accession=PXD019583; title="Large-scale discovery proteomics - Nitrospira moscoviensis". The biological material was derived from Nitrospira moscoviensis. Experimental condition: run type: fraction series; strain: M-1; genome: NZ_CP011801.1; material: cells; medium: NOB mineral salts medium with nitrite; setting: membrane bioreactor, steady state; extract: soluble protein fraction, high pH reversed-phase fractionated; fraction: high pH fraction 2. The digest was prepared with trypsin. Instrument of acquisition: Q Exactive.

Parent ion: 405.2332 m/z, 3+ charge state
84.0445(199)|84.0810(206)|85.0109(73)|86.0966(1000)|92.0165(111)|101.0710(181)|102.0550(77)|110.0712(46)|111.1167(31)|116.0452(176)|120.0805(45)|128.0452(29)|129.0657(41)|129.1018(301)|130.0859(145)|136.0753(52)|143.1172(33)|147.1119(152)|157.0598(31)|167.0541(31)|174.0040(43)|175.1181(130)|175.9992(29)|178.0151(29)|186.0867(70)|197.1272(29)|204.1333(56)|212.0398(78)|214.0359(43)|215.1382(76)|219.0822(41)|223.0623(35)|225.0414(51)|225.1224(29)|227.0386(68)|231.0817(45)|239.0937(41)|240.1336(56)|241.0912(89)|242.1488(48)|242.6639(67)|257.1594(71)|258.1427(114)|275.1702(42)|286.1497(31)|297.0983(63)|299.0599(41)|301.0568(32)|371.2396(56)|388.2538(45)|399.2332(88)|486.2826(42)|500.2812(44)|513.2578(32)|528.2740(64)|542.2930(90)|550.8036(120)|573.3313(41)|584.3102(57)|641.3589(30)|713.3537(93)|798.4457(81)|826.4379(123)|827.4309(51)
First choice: LERLEGQLQK, probability 99%
PTMs: none; Chemical formula: C52H92N16O17; Calculated monoisotopic mass: 1212.6826 Da; Precursor mass error: -4.0 ppm; Cleavages seen: 7 of 9; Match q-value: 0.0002; From protein: Uncharacterized protein (NITMOv2_2413, A0A0K2GD02); Residues: 36-45; Observed mass: 1212.678 Da; Order taken from the database: L4-E5, G6-Q7
Annotated peaks:
immonium E-18	84.04
immonium K-17	84.08
immonium L/I	86.10
immonium Q	101.07
immonium E	102.06
y1-18	129.10
y1-17	130.09
y1	147.11
int(GQ)	186.09
a2	215.14
b2-18	225.12
int(QL)	242.15
y2-18	257.16
y2-17	258.14
y2	275.17
int(ER)	286.15
a3	371.24
y3	388.25
b3	399.23
y8^2+	486.28
int(ERLE)	528.27
y9-17^2+	542.29
y9^2+	550.80
y5	573.33
b5	641.36
a7	798.45
b7	826.44